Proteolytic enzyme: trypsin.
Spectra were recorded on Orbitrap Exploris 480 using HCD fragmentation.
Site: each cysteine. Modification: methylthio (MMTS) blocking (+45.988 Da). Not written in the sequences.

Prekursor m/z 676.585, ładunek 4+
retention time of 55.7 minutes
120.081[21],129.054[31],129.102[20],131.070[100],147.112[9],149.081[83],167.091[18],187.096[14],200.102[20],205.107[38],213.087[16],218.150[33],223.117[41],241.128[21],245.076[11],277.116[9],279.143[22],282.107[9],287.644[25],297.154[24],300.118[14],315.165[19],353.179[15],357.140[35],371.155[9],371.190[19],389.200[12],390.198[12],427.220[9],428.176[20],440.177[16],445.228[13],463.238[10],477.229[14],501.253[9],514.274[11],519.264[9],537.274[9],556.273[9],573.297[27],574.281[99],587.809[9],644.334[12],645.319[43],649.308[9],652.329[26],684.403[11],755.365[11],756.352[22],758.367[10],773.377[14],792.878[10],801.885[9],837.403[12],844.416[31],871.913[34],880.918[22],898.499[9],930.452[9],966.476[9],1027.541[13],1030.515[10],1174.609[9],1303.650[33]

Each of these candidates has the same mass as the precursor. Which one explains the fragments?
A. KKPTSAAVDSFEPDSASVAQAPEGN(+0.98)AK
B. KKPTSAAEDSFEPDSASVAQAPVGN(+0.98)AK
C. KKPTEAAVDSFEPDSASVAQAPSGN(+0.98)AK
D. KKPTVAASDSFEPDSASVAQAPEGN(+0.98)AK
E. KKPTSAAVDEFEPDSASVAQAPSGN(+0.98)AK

It is E, KKPTSAAVDEFEPDSASVAQAPSGN(+0.98)AK. Matched b and y ions by option: 7 for A, 6 for B, 23 for C, 6 for D and 25 for E.

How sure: 0.95
Peak identities:
y(1)	147.112
y(2)	218.150
y(3) 2+	167.091
y(4)	390.198
y(5)	477.229
y(6)	574.281
y(6) 2+	287.644
y(7)	645.319
y(8)	773.377
y(9)	844.416
y(11)	1030.515
b(2) 2+	129.102
b(7)	684.403
b(9)	898.499
b(10)	1027.541
b(10) 2+	514.274
b(11)	1174.609
b(11) 2+	587.809
b(12)	1303.650
b(12) 2+	652.329
b(14) 2+	758.367
b(15) 2+	801.885
b(16) 2+	837.403
b(17) 2+	880.918
b(18) 2+	930.452
y(3)-H2O	315.165
y(6)-H2O	556.273
y(8)-H2O	755.365
y(8)-NH3	756.352
y(10)-H2O 2+	463.238
b(15)-H2O 2+	792.878
b(17)-H2O 2+	871.913
internal-AQ	200.102
internal-PD	213.087
internal-DE	245.076
internal-EF	277.116
internal-PDS-H2O	282.107
internal-QAP	297.154
internal-PDS	300.118
internal-PSGN(+0.98)	357.140
internal-PDSA	371.155
internal-PSGN(+0.98)A	428.176
imm. F	120.081